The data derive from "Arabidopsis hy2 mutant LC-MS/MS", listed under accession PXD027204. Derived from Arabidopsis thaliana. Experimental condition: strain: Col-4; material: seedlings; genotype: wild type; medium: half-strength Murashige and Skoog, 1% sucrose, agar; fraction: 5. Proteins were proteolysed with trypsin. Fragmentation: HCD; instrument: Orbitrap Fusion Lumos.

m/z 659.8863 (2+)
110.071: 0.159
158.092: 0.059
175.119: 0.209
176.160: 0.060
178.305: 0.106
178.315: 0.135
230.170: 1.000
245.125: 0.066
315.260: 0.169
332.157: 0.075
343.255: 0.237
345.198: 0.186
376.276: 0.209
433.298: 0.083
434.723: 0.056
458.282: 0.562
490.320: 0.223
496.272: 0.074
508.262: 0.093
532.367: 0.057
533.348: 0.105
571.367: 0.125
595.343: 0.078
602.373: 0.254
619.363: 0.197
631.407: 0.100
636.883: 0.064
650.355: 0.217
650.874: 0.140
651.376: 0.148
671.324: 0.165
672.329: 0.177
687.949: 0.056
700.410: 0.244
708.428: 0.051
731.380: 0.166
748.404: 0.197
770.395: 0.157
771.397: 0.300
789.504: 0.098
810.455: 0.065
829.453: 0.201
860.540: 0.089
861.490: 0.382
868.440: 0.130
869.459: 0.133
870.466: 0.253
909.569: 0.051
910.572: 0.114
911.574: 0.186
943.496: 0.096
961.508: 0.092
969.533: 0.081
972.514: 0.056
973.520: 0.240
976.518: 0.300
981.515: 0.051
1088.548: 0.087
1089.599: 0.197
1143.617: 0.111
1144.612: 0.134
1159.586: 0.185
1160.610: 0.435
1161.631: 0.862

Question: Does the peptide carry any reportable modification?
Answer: Yes, record a TMT 6/10/11-plex tag on the N-terminus and a TMT 6/10/11-plex tag on K7.

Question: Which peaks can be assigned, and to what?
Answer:
whole tag: 230.170
a1: 315.260
b1: 343.255
y1: 376.276
b2: 458.282
y2: 490.320
b3: 571.367
y3: 619.363
precursor-NH3^2: 651.376
b4: 700.410
y4-NH3: 731.380
y4: 748.404
b5: 829.453
y5: 861.490
b6: 943.496
y6: 976.518

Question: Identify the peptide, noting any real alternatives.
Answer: [+229.1629]-LDLEENK[+229.1629] (confidence 90%) or [+229.1629]-IDLEENK[+229.1629] (confidence 5%)
Looks chimeric with: [+229.1629]-DYYVVVSSR, 2+, precursor 658.86. Ions: y1 175.119, b2 508.262, b3 671.324, b4 770.395, b5 869.459, y8 972.514